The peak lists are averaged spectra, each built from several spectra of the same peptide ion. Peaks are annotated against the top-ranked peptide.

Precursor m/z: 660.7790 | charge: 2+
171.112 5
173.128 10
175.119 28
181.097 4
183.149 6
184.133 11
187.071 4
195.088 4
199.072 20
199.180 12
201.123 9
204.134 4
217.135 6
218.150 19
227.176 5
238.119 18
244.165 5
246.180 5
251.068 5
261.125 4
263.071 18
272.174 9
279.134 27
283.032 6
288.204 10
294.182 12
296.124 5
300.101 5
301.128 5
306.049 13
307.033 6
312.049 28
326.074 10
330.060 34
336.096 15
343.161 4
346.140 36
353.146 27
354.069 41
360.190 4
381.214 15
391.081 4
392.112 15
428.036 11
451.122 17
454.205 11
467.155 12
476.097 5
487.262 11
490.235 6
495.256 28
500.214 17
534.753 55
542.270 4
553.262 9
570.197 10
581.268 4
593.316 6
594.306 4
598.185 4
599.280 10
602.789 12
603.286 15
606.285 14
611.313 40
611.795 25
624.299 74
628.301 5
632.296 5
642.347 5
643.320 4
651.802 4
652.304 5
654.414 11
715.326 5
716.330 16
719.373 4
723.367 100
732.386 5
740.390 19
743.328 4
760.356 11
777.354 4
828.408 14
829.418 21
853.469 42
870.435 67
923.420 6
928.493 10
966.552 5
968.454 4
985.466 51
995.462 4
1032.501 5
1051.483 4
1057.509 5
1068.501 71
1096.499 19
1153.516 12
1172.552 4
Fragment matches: 218.150 is y2 | 381.214 is y3 | 495.256 is y4 | 624.299 is y5 | 723.367 is y6 | 870.435 is y7 | 985.466 is y8 | 336.096 is b3 | 451.122 is b4 | 598.185 is b5 | 201.123 is y2-NH3 | 606.285 is y5-H2O | 1068.501 is y9-H3PO4 | 534.753 is y9-H3PO4++ | 238.119 is b3-H3PO4 | 353.146 is b4-H3PO4 | 500.214 is b5-H3PO4 | 599.280 is b6-H3PO4 | 570.197 is a5 | 611.795 is p-H3PO4++ | 343.161 is int VEN | 490.235 is int FVEN
Best candidate: GPT[Phospho]DFVENYAK
Probability correct: 99%
Modifications: phosphorylation on T3
Elemental formula: C56H82N13O22P
Monoisotopic mass: 1319.5435 Da
Bond coverage: 7 of 10
Source protein: Thymidine phosphorylase (deoA, P07650)
Species: Escherichia coli

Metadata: Origin (species): Escherichia coli. Precursors were fragmented using HCD.